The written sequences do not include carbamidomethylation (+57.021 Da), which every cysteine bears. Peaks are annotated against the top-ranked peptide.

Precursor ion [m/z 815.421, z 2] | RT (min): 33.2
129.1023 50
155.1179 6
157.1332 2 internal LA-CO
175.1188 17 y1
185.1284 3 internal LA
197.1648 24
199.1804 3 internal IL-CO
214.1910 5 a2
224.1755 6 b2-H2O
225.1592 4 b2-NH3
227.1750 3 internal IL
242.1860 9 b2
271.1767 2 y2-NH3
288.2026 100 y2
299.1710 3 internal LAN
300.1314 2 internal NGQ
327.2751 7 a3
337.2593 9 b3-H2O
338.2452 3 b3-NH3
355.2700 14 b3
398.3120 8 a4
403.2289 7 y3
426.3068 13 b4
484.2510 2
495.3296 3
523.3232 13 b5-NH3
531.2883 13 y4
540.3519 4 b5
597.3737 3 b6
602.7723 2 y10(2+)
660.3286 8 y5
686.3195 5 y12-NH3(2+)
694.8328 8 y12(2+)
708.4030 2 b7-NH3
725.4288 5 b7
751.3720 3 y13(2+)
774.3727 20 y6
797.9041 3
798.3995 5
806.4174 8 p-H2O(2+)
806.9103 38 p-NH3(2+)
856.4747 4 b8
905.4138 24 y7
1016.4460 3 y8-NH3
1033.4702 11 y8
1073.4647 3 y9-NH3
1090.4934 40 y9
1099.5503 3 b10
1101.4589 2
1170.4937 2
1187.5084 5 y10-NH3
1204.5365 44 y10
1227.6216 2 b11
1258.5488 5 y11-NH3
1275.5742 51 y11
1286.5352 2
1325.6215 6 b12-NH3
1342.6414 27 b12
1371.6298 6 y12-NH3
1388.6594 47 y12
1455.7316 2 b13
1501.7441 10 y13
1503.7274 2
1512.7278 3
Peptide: KILANGQMNEQDIR, 0.99
Elemental formula: C67H116N22O23S
Explained intensity: 86%
Bond coverage: 13 of 13
Source protein: Dual specificity mitogen-activated protein kinase kinase 5 (MAP2K5, Q13163)
Position in protein: 154-167
Species: Homo sapiens
Order not fixed by the main ion series: none

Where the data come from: The material is from Homo sapiens. Enzymatic digestion was performed using trypsin. Frag. method: HCD.